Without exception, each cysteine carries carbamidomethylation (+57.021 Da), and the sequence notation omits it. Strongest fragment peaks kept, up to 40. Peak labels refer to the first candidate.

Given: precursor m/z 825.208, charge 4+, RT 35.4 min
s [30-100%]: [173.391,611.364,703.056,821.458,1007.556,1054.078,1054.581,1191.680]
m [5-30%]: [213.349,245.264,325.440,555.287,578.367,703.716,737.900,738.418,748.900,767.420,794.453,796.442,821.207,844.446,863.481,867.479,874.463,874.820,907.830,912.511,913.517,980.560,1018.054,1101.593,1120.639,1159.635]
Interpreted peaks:
y5 611.364
y7 796.442
y8 867.479
y9 980.560
y14 2+ 737.900
y15 2+ 794.453
y20 2+ 1054.078
y20 3+ 703.056
y26 3+ 874.463
b5 578.367
b10 1007.556
b11 1120.639
b12 1191.680
b18 2+ 912.511
b20 2+ 1018.054
b23 2+ 1159.635
b22-NH3 2+ 1101.593
y20 2+ M+1 1054.581
Interpretation: LLTHLVDSAGLAPGVEHLPNPSVIAANPPNRK, probability 90%
Elemental formula: C147H241N43O43
Calculated mass: 3296.7993 Da
Intensity explained: 64%
Backbone bonds with an ion: 12 of 31
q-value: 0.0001
From protein: NAD-specific glutamate dehydrogenase (gdhB, A0A0D8FYP6)
Protein positions: 1212-1243
Protein's organism: Ferrimicrobium acidiphilum
Order taken from the database: L1-L5, D7-G10, P13-H17, P19-N20, P21-V23, A26-N27, P28-K32

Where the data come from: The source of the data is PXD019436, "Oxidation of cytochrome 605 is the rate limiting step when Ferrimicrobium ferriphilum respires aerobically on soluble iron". Organism: Ferrimicrobium acidiphilum DSM 19497. The sample: run type: fraction series; strain: DSM 19497; material: cells; fraction: basic reverse phase fraction 04. The sample was digested using trypsin. Instrument used: Orbitrap Fusion. Fragmentation used: HCD.